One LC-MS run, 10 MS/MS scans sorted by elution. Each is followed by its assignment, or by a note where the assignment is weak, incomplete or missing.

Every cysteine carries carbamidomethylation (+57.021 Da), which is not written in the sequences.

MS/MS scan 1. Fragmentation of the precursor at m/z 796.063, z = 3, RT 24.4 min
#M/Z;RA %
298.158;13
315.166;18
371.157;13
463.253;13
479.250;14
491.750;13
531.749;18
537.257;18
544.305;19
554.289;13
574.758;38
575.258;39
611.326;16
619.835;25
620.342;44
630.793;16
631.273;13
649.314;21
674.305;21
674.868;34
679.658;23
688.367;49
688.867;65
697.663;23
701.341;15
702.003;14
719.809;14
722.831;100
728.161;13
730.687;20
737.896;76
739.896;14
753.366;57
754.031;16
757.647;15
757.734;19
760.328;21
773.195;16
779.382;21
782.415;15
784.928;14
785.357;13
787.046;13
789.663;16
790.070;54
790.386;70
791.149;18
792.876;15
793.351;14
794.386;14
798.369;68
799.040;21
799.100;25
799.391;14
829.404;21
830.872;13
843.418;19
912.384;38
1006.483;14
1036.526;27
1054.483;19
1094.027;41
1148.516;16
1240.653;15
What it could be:
1. KADGSLEKLPAQHVDTGMGFER [90%]
Peak assignments: y8 = 912.384, y10 = 1148.516, y10++ = 574.758, y12++ = 674.305, y13++ = 722.831, y14++ = 779.382, y15++ = 843.418, y19++ = 1036.526, y20++ = 1094.027, y21+++ = 753.366, b3 = 315.166, b7 = 701.341, b12++ = 619.835, b13++ = 688.367, b14++ = 737.896, b6-H2O = 554.289, b9-NH3++ = 463.253, b12-NH3++ = 611.326, parent-H2O+++ = 790.070, parent-NH3+++ = 790.386, y10++ M+1 = 575.258, b13++ M+1 = 688.867

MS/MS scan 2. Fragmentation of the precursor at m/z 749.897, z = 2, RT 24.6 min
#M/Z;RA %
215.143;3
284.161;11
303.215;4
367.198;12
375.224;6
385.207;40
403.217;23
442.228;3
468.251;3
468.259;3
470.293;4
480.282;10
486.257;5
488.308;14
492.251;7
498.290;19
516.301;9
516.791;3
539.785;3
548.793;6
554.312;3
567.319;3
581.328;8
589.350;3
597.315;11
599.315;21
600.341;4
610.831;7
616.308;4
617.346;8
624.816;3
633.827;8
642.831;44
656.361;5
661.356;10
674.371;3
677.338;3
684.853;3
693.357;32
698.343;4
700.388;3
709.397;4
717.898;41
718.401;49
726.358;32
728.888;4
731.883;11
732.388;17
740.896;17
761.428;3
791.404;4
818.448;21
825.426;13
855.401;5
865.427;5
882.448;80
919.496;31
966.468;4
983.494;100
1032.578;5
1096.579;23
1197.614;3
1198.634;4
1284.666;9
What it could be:
1. LTSTITGVEM(ox)FRK [99%]
Peak assignments: y2 = 303.215, y4 = 597.315, y5 = 726.358, y6 = 825.426, y7 = 882.448, y8 = 983.494, y8++ = 492.251, y9 = 1096.579, y9++ = 548.793, y10++ = 599.315, y11 = 1284.666, y11++ = 642.831, y12++ = 693.357, b4 = 403.217, b5 = 516.301, b6 = 617.346, b7 = 674.371, y6-CH4SO = 761.428, y7-CH4SO = 818.448, y7-NH3 = 865.427, y8-CH4SO = 919.496, y8-NH3 = 966.468, y9-CH4SO = 1032.578, y9-CH4SO++ = 516.791, y9-H2O++ = 539.785, y10-CH4SO++ = 567.319, y11-CH4SO++ = 610.831, y11-H2O++ = 633.827, y12-CH4SO++ = 661.356, b3-H2O = 284.161, b4-H2O = 385.207, b5-H2O = 498.290, b7-H2O = 656.361, a4 = 375.224, a5 = 488.308, a6 = 589.350, parent-CH4SO++ = 717.898, parent-H2O++ = 740.896, parent-CH4SO++ M+1 = 718.401

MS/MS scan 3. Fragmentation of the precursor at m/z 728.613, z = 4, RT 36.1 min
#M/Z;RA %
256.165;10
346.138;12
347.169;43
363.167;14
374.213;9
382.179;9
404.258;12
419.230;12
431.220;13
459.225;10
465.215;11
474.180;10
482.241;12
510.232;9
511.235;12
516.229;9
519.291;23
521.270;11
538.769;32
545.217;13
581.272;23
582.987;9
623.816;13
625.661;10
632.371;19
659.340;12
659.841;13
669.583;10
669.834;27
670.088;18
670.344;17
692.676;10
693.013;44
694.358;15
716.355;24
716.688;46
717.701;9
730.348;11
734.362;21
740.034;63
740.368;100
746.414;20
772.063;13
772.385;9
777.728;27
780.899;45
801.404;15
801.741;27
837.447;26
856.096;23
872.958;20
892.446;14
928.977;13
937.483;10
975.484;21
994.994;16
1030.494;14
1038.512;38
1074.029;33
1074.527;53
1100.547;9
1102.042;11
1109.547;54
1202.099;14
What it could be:
1. FAQYAIAASDEAIKDAGLTNDNIDKTR [99%]
Peak assignments: y3 = 404.258, y4 = 519.291, y5 = 632.371, y6 = 746.414, y7++ = 431.220, y8 = 975.484, y9++ = 538.769, y11++ = 623.816, y12++ = 659.340, y14++ = 780.899, y15++ = 837.447, y16++ = 872.958, y17++ = 937.483, y18++ = 994.994, y19++ = 1038.512, y19+++ = 692.676, y20++ = 1074.029, y20+++ = 716.355, y21++ = 1109.547, y21+++ = 740.034, y22+++ = 777.728, y23+++ = 801.404, b3 = 347.169, b4 = 510.232, b5 = 581.272, b6 = 694.358, b14++ = 740.368, y14-NH3++ = 772.385, y17-NH3++ = 928.977, y21-H2O++ = 1100.547, a4 = 482.241, int(AIA) = 256.165, int(AQY) = 363.167, int(YAIA) = 419.230, y12++ M+1 = 659.841, y20+++ M+1 = 716.688, y23+++ M+1 = 801.741, y20++ M+1 = 1074.527

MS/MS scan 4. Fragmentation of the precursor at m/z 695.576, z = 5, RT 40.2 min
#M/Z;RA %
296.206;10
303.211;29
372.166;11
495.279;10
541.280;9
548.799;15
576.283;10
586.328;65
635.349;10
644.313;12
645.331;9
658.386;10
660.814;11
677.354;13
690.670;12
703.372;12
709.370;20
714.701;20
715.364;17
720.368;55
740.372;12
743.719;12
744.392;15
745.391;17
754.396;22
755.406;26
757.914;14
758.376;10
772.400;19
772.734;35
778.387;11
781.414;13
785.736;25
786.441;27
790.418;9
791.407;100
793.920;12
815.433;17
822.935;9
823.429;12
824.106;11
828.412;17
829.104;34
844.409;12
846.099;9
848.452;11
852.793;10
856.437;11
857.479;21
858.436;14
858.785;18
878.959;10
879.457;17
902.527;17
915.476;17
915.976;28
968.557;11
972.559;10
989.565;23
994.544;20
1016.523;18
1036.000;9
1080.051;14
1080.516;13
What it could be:
1. LKVFTLAESLGGVESLANHPALMTHASIPADKR [90%]
Peak assignments: y2 = 303.211, y5 = 586.328, y7 = 786.441, y8 = 857.479, y9 = 994.544, y14++ = 754.396, y15++ = 822.935, y17++ = 915.476, y19+++ = 677.354, y20++ = 1080.051, y20+++ = 720.368, y22+++ = 772.400, y23+++ = 791.407, y24+++ = 829.104, b8 = 902.527, b9 = 989.565, b9++ = 495.279, b13++ = 658.386, y14-H2O++ = 745.391, b15-NH3++ = 757.914, y22+++ M+1 = 772.734, y15++ M+1 = 823.429, y17++ M+1 = 915.976

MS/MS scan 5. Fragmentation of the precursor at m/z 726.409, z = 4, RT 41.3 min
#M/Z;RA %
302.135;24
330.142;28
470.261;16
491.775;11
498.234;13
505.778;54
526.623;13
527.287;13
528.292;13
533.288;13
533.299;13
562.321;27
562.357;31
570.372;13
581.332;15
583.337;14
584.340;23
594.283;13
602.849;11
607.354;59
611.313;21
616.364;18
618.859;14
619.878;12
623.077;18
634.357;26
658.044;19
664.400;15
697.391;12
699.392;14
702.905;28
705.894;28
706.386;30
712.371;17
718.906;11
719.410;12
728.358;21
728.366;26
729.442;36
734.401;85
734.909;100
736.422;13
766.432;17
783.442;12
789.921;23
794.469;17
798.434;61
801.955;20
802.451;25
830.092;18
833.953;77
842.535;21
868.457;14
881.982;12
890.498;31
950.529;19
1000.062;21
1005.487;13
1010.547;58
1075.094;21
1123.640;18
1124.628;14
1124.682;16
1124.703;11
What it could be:
1. IEAAKPTIDAILAQGGSVILM(ox)SHLGRPK [90%]
Peak assignments: y5 = 570.372, y7 = 794.469, y10++ = 584.340, y13++ = 705.894, y14++ = 734.401, y15++ = 798.434, y16++ = 833.953, y17++ = 890.498, b9++ = 470.261, b10 = 1010.547, b10++ = 505.778, b11 = 1123.640, b11++ = 562.321, b12++ = 618.859, y13-NH3++ = 697.391, y15-NH3++ = 789.921, y16-CH4SO++ = 801.955, y17-NH3++ = 881.982, b16-H2O++ = 766.432, int(QGGS) = 330.142, y14++ M+1 = 734.909, y16-CH4SO++ M+1 = 802.451

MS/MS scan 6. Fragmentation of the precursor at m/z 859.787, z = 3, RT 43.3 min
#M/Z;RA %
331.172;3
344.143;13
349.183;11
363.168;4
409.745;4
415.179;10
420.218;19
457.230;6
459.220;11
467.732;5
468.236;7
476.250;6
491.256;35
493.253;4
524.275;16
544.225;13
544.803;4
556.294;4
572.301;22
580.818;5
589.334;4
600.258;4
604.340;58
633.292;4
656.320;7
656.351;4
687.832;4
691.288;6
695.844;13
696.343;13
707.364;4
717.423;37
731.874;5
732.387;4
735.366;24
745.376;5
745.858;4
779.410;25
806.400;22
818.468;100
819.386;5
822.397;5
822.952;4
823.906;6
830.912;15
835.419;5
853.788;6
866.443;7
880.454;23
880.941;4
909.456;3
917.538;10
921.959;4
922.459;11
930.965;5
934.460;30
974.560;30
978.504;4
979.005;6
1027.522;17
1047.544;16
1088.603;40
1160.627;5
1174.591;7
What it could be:
1. SNKEIYAQLIDDVNGVTILAASSR [55%]
2. SNKEIYAQLIDDVNGVTLLAASSR [20%]
3. SNKEIYAQIIDDVNGVTILAASSR [20%]
The sequence fits with Ile and with Leu.
Peak assignments, taking the likeliest candidate: y3 = 349.183, y4 = 420.218, y5 = 491.256, y6 = 604.340, y7 = 717.423, y8 = 818.468, y9 = 917.538, y10 = 974.560, y11 = 1088.603, y11++ = 544.803, b4 = 459.220, b5 = 572.301, b6 = 735.366, b7 = 806.400, b8 = 934.460, b8++ = 467.732, b9 = 1047.544, b9++ = 524.275, b10 = 1160.627, b10++ = 580.818, b12++ = 695.844, b13++ = 745.376, b15++ = 830.912, b17++ = 930.965, y3-H2O = 331.172, b15-NH3++ = 822.397, b17-H2O++ = 921.959, b17-NH3++ = 922.459, b18-H2O++ = 978.504, b18-NH3++ = 979.005, parent-H2O+++ = 853.788, int(YAQ) = 363.168, int(LIDD) = 457.230, int(IYAQ) = 476.250, b12++ M+1 = 696.343
Likely co-fragmented peptide: DLDAEFFTPAGMYIK, 2+, precursor 859.41. Ions: b3 = 344.143, b4 = 415.179, b5 = 544.225, b6 = 691.288, y7 = 779.410, y8 = 880.454, y9 = 1027.522, y10 = 1174.591

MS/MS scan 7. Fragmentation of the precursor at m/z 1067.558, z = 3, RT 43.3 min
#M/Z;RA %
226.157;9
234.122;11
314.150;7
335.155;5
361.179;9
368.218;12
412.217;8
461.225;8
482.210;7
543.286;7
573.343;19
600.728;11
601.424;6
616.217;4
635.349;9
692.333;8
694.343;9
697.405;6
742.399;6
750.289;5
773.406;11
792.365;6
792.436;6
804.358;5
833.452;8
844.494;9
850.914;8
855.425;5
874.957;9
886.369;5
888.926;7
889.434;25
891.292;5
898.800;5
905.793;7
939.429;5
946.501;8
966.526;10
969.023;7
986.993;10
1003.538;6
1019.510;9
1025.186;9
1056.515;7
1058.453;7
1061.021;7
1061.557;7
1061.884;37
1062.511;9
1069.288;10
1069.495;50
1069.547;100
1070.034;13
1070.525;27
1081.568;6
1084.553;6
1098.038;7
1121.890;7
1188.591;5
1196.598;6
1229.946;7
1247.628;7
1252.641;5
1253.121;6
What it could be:
1. KPLNMILDDGGDLTNMVIDRYPELVAGIK [60%]
2. something else [40%]
Peak assignments: y10++ = 573.343, y17++ = 966.526, y23++ = 1252.641, b2 = 226.157, b6 = 697.405, b19-H2O++ = 1019.510, b20-NH3++ = 1098.038, parent-H2O+++ = 1061.557, parent-NH3+++ = 1061.884

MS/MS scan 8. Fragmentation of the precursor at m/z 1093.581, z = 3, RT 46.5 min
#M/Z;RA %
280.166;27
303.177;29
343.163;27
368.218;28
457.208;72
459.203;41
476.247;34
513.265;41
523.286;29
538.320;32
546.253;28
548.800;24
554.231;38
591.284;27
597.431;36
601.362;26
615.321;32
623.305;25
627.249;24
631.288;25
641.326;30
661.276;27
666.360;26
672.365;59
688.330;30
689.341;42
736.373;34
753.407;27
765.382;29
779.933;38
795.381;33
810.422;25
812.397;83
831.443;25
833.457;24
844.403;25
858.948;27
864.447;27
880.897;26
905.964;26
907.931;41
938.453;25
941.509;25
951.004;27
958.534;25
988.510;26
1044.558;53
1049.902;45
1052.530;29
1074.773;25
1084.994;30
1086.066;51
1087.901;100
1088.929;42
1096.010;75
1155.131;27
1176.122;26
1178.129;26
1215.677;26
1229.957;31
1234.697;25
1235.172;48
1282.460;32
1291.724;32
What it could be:
1. MPVENQIINSGLILALDDIRDPGNLGTIMR [60%]
2. something else [40%]
Peak assignments: y11++ = 615.321, y29+++ = 1049.902, b4 = 457.208, b7 = 812.397, b5-NH3 = 554.231, b7-NH3 = 795.381, parent-NH3+++ = 1087.901

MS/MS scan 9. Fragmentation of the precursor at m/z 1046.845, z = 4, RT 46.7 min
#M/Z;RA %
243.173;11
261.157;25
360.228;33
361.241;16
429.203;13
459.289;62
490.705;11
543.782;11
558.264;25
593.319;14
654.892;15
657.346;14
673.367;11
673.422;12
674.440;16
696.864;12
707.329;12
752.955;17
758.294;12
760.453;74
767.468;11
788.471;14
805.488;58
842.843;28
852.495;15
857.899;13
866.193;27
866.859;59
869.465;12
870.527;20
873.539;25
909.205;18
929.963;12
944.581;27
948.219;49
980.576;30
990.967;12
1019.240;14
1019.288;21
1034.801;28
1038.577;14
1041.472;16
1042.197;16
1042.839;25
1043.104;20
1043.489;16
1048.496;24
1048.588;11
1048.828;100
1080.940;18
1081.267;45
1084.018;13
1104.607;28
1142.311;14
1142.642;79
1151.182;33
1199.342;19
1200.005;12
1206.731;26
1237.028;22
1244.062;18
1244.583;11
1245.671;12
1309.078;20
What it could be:
1. VSSLKELLPVLEPVAQSGKPLLIIAEDVDGEALSTLVVNK [90%]
Peak assignments: y2 = 261.157, y3 = 360.228, y4 = 459.289, y6 = 673.422, y7 = 760.453, y8 = 873.539, y9 = 944.581, y12 = 1245.671, b8 = 870.527, b12++ = 654.892, b14++ = 752.955, b15++ = 788.471, b16++ = 852.495, b23++ = 1206.731, b25+++ = 866.193, b26+++ = 909.205, b28+++ = 980.576, b31+++ = 1080.940, b32+++ = 1104.607, b33+++ = 1142.311, b31+++ M+1 = 1081.267

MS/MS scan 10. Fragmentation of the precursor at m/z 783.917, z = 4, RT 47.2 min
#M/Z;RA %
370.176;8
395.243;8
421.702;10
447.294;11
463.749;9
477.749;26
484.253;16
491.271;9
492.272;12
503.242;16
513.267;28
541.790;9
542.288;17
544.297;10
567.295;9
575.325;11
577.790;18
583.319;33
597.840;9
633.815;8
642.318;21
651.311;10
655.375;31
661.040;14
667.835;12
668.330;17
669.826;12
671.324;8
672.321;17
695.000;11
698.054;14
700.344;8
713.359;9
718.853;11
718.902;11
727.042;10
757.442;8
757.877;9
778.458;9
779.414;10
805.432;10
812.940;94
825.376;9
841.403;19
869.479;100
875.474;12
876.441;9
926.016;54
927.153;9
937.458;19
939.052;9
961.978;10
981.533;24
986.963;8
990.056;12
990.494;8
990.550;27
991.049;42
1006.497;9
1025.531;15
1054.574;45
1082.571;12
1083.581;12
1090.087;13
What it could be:
1. NLQQVEELAEQIIGMQLITPQTPPEGKK [90%]
Peak assignments: y6 = 655.375, y9 = 981.533, y9++ = 491.271, y10 = 1082.571, y10++ = 541.790, y13++ = 718.902, y15++ = 812.940, y15+++ = 542.288, y16++ = 869.479, y17++ = 926.016, y18++ = 990.056, y19++ = 1054.574, y20++ = 1090.087, b4 = 484.253, b5 = 583.319, b7 = 841.403, b9 = 1025.531, b8-NH3 = 937.458, parent-H2O++++ = 779.414, y18++ M+1 = 990.550, y18++ M+2 = 991.049, y10 M+1 = 1083.581

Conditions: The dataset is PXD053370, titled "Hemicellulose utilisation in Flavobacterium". The sample is from Flavobacterium sp. F52. Cultures harvested at mid-late growth, lysed by boiling in LDS buffer, single SDS-PAGE gel band excised, reduced/alkylated, trypsin digested; nanoLC-ESI-MS/MS on Orbitrap Fusion, 60 min gradient, 25 cm column; MaxQuant LFQ. The digest was prepared with trypsin. Instrument: Orbitrap Fusion.